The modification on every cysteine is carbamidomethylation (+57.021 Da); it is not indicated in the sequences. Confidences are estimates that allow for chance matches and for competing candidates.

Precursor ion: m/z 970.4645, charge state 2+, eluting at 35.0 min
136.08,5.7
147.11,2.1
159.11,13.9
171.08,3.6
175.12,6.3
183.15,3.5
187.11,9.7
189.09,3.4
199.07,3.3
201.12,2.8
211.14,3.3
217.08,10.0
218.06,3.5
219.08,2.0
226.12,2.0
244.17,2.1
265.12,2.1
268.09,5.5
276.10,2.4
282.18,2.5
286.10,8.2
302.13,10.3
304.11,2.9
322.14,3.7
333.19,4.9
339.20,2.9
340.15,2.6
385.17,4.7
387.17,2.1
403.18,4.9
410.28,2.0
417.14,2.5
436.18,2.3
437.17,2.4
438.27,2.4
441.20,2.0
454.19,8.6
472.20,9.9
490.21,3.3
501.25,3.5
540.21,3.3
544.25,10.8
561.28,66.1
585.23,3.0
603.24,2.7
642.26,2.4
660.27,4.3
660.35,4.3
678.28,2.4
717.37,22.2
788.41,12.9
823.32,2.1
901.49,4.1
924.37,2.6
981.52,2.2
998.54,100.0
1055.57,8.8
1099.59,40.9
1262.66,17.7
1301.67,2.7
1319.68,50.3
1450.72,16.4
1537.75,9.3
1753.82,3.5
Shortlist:
* SVDTSMGYTPLAGVPMGTR - high, 99%
Chemical formula: C82H134N22O28S2
Matched intensity: 89%
Cleavages seen: 15 of 18
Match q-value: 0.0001
Protein match: Acetate kinase (ackA, L7VPA4)
Protein's organism: Thermoclostridium stercorarium
Neutral mass: 1938.914 Da
Residues whose order the peaks leave open: S1-V2, P15-M16, G17-T18
Ions assigned:
136.08,5.7 imm(Y)
147.11,2.1 none
159.11,13.9 a2
171.08,3.6 internal TS-H2O
175.12,6.3 y1
183.15,3.5 internal PL-CO
187.11,9.7 b2
189.09,3.4 internal TS
199.07,3.3 internal DT-H2O
201.12,2.8 none
211.14,3.3 internal PL
217.08,10.0 internal DT
218.06,3.5 none
219.08,2.0 internal SM
226.12,2.0 none
244.17,2.1 none
265.12,2.1 internal YT
268.09,5.5 none
276.10,2.4 internal SMG
282.18,2.5 internal PLA
286.10,8.2 internal DTS-H2O
302.13,10.3 b3
304.11,2.9 internal DTS
322.14,3.7 internal GYT
333.19,4.9 y3
339.20,2.9 internal PLAG
340.15,2.6 none
385.17,4.7 b4-H2O
387.17,2.1 internal PMGT
403.18,4.9 b4
410.28,2.0 none
417.14,2.5 none
436.18,2.3 none
437.17,2.4 none
438.27,2.4 internal PLAGV
441.20,2.0 none
454.19,8.6 none
472.20,9.9 b5-H2O
490.21,3.3 b5
501.25,3.5 none
540.21,3.3 none
544.25,10.8 y5-NH3
561.28,66.1 y5
585.23,3.0 none
603.24,2.7 b6-H2O
642.26,2.4 none
660.27,4.3 b7-H2O
660.35,4.3 y6
678.28,2.4 b7
717.37,22.2 y7
788.41,12.9 y8
823.32,2.1 b8-H2O
901.49,4.1 y9
924.37,2.6 b9-H2O
981.52,2.2 y10-NH3
998.54,100.0 y10
1055.57,8.8 none
1099.59,40.9 y11
1262.66,17.7 y12
1301.67,2.7 y13-H2O
1319.68,50.3 y13
1450.72,16.4 y14
1537.75,9.3 y15
1753.82,3.5 y17

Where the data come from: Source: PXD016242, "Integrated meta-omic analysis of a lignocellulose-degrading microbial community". The sample: organism: SEM1b microbial consortium (Ruminiclostridium thermocellum, Coprothermobacter proteolyticus, Methanothermobacter thermautotrophicus and others); material: cells from culture; medium: spruce cellulose medium; time: 13 h. The proteins had been digested by trypsin. Instrument and fragmentation method: Q Exactive, HCD.